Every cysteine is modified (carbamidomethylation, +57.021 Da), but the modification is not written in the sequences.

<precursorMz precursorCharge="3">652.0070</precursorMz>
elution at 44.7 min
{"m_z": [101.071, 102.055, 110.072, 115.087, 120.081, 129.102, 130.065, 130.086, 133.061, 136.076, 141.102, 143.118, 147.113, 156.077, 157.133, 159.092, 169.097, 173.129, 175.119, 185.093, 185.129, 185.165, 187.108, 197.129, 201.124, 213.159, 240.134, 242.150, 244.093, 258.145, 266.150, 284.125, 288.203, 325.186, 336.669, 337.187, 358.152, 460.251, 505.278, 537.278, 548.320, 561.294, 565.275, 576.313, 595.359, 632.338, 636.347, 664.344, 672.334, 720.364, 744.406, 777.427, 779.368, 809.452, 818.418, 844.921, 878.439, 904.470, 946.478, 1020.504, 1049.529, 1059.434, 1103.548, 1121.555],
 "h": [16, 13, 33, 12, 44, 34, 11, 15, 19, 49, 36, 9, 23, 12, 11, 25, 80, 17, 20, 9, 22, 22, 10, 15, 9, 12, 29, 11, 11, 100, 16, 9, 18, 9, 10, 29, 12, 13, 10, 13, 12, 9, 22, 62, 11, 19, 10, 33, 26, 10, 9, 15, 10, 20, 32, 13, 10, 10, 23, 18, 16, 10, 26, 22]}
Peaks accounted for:
258.145: y3+ +PAA
565.275: b5+
664.344: b6+ +V
777.427: b7+ +L
1020.504: b10+ +N[Deamidated]GA
1121.555: b11+ +T
240.134: y3-H2O+
1103.548: b11-H2O+
720.364: b15-H2O++
537.278: a5+
636.347: a6+
244.093: internal N[Deamidated]GA
266.150: internal PPA
337.187: internal PPAA
505.278: internal PPAAPA
101.071: imm(Q)
110.072: imm(H)
Possible sequences:
* ADIQHVLN[Deamidated]GATPPAAPAAPAA [85%]
* none of these [15%]
Monoisotopic mass: 1952.9956 Da
Cleavages seen: 6 of 20
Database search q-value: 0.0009
Protein match: Diacylglycerol acyltransferase/mycolyltransferase Ag85C (fbpC, P9WQN9)
Location: 320-340
Taxon: Mycobacterium tuberculosis
Neutral mass: 1952.999 Da
Order taken from the database: A1-H5, N8-A10, P12-A18, P19-A21

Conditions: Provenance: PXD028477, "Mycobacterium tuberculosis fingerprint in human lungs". The study covers Homo sapiens and Mycobacterium tuberculosis H37Rv. Proteolysis was carried out with trypsin. MS used: Q Exactive HF-X.